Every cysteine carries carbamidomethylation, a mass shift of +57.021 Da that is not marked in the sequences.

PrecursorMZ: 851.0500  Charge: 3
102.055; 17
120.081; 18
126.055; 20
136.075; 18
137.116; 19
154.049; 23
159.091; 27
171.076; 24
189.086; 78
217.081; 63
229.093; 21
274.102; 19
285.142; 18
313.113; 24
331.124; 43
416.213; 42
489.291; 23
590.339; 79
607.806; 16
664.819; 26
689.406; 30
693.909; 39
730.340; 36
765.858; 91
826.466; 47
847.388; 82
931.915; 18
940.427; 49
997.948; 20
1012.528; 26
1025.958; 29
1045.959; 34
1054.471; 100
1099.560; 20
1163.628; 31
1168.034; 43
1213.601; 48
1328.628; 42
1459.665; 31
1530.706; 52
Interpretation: SEGGLGGNWYAMDNSGEHVTWRK
Probability: 0.99
Other contenders: none found
Modified residues: none | Molecular formula: C110H159N33O36S | Calculated monoisotopic mass: 2550.1346 Da | Error: -2.5 ppm | Share of listed intensity explained: 82% | Cleavages seen: 17 of 22 | From protein: Cation-independent mannose-6-phosphate receptor (IGF2R, P11717) | Protein positions: 786-808 | Taxon: Homo sapiens
Fragment ions:
102.055; 17 = imm. E
120.081; 18 = ?
126.055; 20 = ?
136.075; 18 = imm. Y
137.116; 19 = ?
154.049; 23 = ?
159.091; 27 = imm. W
171.076; 24 = ?
189.086; 78 = a2
217.081; 63 = b2
229.093; 21 = GGN internal
274.102; 19 = b3
285.142; 18 = ?
313.113; 24 = b4-H2O
331.124; 43 = b4
416.213; 42 = ?
489.291; 23 = y3
590.339; 79 = y4
607.806; 16 = ?
664.819; 26 = y11++
689.406; 30 = y5
693.909; 39 = ?
730.340; 36 = y12++
765.858; 91 = y13++
826.466; 47 = y6
847.388; 82 = y14++
931.915; 18 = y15-NH3++
940.427; 49 = y15++
997.948; 20 = ?
1012.528; 26 = y8
1025.958; 29 = y17++
1045.959; 34 = y18-NH3++
1054.471; 100 = y18++
1099.560; 20 = y9
1163.628; 31 = ?
1168.034; 43 = y21++
1213.601; 48 = y10
1328.628; 42 = y11
1459.665; 31 = y12
1530.706; 52 = y13

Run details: Taxonomy: Homo sapiens. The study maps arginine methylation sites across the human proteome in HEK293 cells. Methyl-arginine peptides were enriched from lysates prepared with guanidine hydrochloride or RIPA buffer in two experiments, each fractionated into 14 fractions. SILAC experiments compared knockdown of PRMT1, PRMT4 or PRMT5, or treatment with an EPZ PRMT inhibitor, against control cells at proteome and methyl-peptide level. Experimental condition: strain: HEK293; material: cells; extract: total proteome; method: SILAC labelling; fraction: 05. The digesting enzyme was trypsin. Fragmentation used: HCD.